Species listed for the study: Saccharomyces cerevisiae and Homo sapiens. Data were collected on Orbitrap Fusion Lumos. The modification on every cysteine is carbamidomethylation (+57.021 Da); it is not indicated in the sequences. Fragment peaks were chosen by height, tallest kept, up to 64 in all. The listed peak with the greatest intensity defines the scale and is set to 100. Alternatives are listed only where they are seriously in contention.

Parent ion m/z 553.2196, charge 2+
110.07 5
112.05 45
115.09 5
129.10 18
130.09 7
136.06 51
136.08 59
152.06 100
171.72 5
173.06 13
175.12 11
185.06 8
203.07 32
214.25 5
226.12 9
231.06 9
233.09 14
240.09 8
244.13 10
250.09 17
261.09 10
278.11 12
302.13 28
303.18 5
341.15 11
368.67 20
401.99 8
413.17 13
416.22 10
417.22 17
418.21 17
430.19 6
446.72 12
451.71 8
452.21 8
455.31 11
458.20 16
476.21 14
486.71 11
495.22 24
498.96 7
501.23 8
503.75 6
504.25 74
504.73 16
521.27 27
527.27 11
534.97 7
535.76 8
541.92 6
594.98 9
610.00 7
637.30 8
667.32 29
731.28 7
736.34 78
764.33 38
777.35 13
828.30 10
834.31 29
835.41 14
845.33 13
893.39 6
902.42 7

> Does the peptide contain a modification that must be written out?
Yes, modified as follows: phosphorylation on S4.

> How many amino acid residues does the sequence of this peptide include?
Peptide length = 9 residues.

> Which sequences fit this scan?
1) DGVS(+79.97)YSNQR	very high, 99%

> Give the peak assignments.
{"Y immonium": 136.08, "b2": 173.06, "y1": 175.12, "a3": 244.13, "y2": 303.18, "b4-H3PO4": 341.15, "y6-H3PO4^2": 368.67, "y3": 417.22, "y7-H3PO4^2": 418.21, "y8-H3PO4^2": 446.72, "y4": 504.25, "y5": 667.32, "y6-H3PO4": 736.34, "y6": 834.31, "y7-H3PO4": 835.41}

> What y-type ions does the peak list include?
y1, y2, y3, y4, y5 and y6.

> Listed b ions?
b2.

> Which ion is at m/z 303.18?
That's y2 at m/z 303.18, in other words the last 2 residues (QR), charge 1+.

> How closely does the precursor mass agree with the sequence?
Calc. m/z 553.2191, error +0.8 ppm.